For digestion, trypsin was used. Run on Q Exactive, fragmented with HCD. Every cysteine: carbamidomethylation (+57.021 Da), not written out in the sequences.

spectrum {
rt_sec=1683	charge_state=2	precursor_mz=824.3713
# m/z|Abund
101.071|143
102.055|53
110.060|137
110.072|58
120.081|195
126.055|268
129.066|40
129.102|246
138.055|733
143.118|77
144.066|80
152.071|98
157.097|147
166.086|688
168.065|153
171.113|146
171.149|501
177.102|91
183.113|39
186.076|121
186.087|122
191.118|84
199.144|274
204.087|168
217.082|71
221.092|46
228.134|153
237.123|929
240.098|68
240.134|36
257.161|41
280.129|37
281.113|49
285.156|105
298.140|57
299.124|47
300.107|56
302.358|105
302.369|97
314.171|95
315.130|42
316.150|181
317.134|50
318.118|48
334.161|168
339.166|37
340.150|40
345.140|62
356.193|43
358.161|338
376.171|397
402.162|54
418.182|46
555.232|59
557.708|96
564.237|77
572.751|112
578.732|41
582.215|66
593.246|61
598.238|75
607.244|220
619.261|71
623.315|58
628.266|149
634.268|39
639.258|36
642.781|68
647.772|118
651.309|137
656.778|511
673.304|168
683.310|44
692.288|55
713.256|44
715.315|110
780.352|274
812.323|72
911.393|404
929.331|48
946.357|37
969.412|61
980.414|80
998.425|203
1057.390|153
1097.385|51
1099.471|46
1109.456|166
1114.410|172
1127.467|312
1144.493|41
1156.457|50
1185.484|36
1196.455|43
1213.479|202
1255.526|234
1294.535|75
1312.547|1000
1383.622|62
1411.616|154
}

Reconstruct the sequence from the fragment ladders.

Precursor (2+) at m/z 824.3713: neutral mass 1646.728 Da.

Start at 1.007 (a proton) and follow the b series from the N-terminus:
b2 199.144: +198.137 = perhaps V + V
b3 314.171: +115.027 = D
b 651.309: +337.138 = a gap, left open
b 780.352: +129.043 = E
b 911.393: +131.041 = M
b 998.425: +87.032 = S
b 1127.467: +129.042 = E
b 1255.526: +128.059 = Q
b 1312.547: +57.021 = G
b 1411.616: +99.069 = V
Difference between MH+ less water and the last b ion: 218.11 = a gap consistent with A + F

That gives [198.137]D[337.138]EMSEQGV[218.11]; these steps do not settle the rest.

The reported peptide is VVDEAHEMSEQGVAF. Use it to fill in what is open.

Gap 198.137 -> VV (198.137)
Gap 337.138 -> EAH (337.139)
Gap 218.11 -> AF (218.106)
The whole peptide comes to 1646.725 Da, against 1646.728 measured.

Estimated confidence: 99%
Peak assignments: y1 +F = 166.086, y2 +A = 237.123, b2 +VV = 199.144, b3 +D = 314.171, b6 +EAH = 651.309, b7 +E = 780.352, b8 +M = 911.393, b9 +S = 998.425, b10 +E = 1127.467, b10^2 = 564.237, b11 +Q = 1255.526, b11^2 = 628.266, b12 +G = 1312.547, b12^2 = 656.778, b13 +V = 1411.616, b9-H2O = 980.414, b10-H2O = 1109.456, b10-H2O^2 = 555.232, b11-H2O^2 = 619.261, b12-H2O = 1294.535, b12-H2O^2 = 647.772, a2 = 171.149, a6 = 623.315, a10 = 1099.471, a13 = 1383.622, internal GV-CO = 129.102, internal VA-CO = 143.118, internal GV = 157.097, internal VA = 171.113, internal QG = 186.087, internal SE = 217.082, internal GVA = 228.134, internal QGV = 285.156, internal EQG = 315.130, internal SEQ = 345.140, internal QGVA = 356.193, internal SEQG = 402.162, immonium Q = 101.071, immonium E = 102.055, immonium H = 110.072, immonium F = 120.081